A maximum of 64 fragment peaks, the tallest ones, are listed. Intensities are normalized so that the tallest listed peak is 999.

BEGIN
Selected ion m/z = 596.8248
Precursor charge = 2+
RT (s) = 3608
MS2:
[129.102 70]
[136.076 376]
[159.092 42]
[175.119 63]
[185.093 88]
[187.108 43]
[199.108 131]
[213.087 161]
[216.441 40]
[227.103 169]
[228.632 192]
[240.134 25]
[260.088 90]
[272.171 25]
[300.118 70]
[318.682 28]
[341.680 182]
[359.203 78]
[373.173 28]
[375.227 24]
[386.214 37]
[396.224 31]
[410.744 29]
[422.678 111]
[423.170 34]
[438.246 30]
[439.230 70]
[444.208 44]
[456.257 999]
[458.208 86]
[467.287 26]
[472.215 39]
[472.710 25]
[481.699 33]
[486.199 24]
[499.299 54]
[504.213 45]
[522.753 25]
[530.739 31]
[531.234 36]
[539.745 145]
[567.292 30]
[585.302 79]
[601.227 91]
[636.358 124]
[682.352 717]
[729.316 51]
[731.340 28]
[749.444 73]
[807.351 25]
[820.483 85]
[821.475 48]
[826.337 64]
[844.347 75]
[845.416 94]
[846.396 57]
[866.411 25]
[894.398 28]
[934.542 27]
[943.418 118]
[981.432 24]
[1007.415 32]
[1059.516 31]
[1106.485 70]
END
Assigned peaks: y1+ (175.119); y2+ (272.171); y3+ (386.214); y4+ (499.299); y5+ (636.358); y5++ (318.682); y6+ (749.444); y6++ (375.227); y7+ (820.483); y7++ (410.744); y8++ (467.287); b3+ (260.088); b4+ (373.173); b5+ (444.208)
Leading candidate: SGDIALHLNPR (probable)
Molecular formula: C51H85N17O16 | Theoretical neutral mass: 1191.6360 Da | Matched intensity: 12% | Cleavages seen: 8 of 10 | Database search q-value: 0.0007 | From protein: Galectin-4 (Lgals4, Q8K419) | Residues: 234-244 | Protein's organism: Mus musculus | Precursor neutral mass: 1191.635 Da | Cleavage: one end was not made by the enzyme | Order not fixed by the main ion series: S1-D3

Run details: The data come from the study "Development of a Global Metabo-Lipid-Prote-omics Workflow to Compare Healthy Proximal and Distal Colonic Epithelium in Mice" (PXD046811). The sample analysed here came from Mus musculus. Proximal and distal colonic epithelium of healthy wild-type mice were compared using a combined metabolomics, lipidomics and proteomics workflow. Each colon region was sampled from four mice in three biopsies each. The proteomics data are label-free. Conditions of this sample: genotype: wild type; health: healthy. Digest: trypsin. Setup: Q Exactive HF-X, HCD.